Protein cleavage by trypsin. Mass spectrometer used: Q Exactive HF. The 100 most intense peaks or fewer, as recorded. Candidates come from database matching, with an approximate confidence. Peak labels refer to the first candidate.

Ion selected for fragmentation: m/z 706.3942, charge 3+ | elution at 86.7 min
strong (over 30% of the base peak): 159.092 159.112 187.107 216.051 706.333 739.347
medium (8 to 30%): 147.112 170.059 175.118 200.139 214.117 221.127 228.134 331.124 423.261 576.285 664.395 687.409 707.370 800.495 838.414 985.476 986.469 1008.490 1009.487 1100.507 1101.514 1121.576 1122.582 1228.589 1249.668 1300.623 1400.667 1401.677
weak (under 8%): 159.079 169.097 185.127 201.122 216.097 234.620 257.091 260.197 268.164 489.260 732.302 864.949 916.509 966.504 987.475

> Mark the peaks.
147.11: y1, 260.20: y2, 423.26: y3, 664.40: y6, 1008.49: y9, 1121.58: y10, 1249.67: y11, 916.51: y16(2+), 187.11: b2, 169.10: b2-H2O, 268.16: b3-H2O, 159.11: a2, 1009.49: y9 M+1, 1122.58: y10 M+1

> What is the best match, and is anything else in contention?
  SVVNINLQKIDNDAGIYLK, almost certain
Another precursor seems to contribute: WSDGSAITAKDFVYSWQR (3+, m/z 706.34): 175.12: y1, 576.29: y4, 739.35: y5, 838.41: y6, 1100.51: y8